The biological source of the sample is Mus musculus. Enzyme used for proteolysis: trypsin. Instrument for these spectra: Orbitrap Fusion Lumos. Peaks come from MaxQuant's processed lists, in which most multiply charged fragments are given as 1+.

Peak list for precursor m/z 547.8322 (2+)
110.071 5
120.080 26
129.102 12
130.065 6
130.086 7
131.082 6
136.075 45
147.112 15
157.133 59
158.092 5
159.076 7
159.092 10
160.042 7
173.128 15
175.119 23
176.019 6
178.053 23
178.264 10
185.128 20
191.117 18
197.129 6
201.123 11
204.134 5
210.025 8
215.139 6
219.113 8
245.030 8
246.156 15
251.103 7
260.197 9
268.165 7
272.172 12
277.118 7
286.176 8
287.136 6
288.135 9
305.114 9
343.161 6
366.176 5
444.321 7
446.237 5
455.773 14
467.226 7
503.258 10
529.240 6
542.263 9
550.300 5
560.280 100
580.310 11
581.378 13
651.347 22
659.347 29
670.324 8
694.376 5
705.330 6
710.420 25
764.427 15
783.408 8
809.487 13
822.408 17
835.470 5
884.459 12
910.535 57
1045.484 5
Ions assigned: immonium H (110.071) | y1-H2O (129.102) | y1-NH3 (130.086) | y1 (147.112) | a2 (157.133) | b2 (185.128) | y2 (260.197) | b3-H2O (268.165) | b3 (286.176) | internal-VEH (366.176) | y4 (444.321) | y8++ (455.773) | internal-TVEH (467.226) | y5 (581.378) | b6 (651.347) | y6 (710.420) | b7 (764.427) | y7 (809.487) | b8 (835.470) | y8 (910.535)
Interpretation: AITVEHLAIK (prob. 99%)
Calculated monoisotopic mass: 1093.6495 Da; Precursor error: +0.3 ppm; Matched intensity: 37%; Bonds covered: 8 of 9; Species: Mus musculus; Cleavage: one end was not made by the enzyme; Order not shown by the fragments: A1-I2